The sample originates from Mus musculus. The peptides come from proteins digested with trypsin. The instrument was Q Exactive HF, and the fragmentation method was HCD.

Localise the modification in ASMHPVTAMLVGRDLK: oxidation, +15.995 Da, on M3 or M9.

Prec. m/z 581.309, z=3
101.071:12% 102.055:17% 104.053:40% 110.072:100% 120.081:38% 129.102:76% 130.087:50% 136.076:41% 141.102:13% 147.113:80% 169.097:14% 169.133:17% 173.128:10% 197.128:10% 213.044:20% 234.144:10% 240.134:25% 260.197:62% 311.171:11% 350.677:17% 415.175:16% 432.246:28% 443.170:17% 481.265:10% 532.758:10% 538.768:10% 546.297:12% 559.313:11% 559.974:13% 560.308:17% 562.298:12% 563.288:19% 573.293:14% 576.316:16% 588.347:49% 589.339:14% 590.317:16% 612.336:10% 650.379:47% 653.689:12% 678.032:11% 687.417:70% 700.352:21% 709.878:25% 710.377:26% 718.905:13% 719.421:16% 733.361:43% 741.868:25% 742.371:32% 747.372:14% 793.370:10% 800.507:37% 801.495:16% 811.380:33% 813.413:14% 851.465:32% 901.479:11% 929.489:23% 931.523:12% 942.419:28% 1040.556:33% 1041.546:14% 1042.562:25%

The observation of b4 at 443.170, y12 2+ at 650.379 and b8 at 811.380 is consistent with M3 and inconsistent with M9. The modified residue is M3: ASM[Oxidation]HPVTAMLVGRDLK.

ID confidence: confident
Ion assignments: {"imm(H)": 110.072, "y1": 147.113, "y1-H2O": 129.102, "y6": 687.417, "y2": 260.197, "y1-NH3": 130.087, "y5": 588.347, "y12 2+": 650.379, "b14-NH3 2+": 733.361, "imm(M)": 104.053, "y7": 800.507, "b8": 811.380, "b14 2+ 13C": 742.371, "b9": 942.419, "b14 2+": 741.868, "p-CH4SO 3+ 13C": 560.308, "b4": 443.170, "int(PV-CO)": 169.133, "a4": 415.175, "p-CH4SO 3+": 559.974, "y13 2+": 718.905, "int(PV)": 197.128, "b8-H2O": 793.370}